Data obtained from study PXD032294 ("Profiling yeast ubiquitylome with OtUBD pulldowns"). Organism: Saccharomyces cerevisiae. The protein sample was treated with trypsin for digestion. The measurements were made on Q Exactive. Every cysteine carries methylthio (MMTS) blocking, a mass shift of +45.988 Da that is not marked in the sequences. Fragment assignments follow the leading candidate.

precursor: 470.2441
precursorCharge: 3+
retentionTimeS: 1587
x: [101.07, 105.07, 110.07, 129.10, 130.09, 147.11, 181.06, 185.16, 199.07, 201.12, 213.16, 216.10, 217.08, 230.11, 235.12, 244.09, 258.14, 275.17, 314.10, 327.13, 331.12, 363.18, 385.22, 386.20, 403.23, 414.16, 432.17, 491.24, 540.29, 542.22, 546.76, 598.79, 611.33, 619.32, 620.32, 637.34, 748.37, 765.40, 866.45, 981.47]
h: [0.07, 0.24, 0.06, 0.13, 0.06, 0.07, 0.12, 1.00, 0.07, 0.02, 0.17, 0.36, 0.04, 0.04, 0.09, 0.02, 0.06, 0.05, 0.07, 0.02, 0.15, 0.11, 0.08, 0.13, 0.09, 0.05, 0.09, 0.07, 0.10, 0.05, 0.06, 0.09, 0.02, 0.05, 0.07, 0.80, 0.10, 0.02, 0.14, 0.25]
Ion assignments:
- Q immonium, 101.07
- H immonium, 110.07
- y1-H2O, 129.10
- y1-NH3, 130.09
- y1, 147.11
- a2, 185.16
- int(DT-H2O), 199.07
- int(IS), 201.12
- b2, 213.16
- int(SQ), 216.10
- int(DT), 217.08
- int(TQ), 230.11
- int(PH), 235.12
- int(QD), 244.09
- y2-NH3, 258.14
- y2, 275.17
- int(SQD), 331.12
- int(QPH), 363.18
- y3-H2O, 385.22
- y3-NH3, 386.20
- y3, 403.23
- int(SQDT), 432.17
- y8++, 491.24
- y4, 540.29
- y9-NH3++, 546.76
- y10++, 598.79
- y5-NH3, 620.32
- y5, 637.34
- y6-NH3, 748.37
- y6, 765.40
- y7, 866.45
- y8, 981.47
Rank 1: VISQDTQPHQQK, probability 0.99
Modifications: none
Molecular formula: C59H97N19O21
Theoretical neutral mass: 1407.7106 Da
Bonds covered: 9 of 11
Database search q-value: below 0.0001
Organism: Saccharomyces cerevisiae
Neutral mass: 1407.710 Da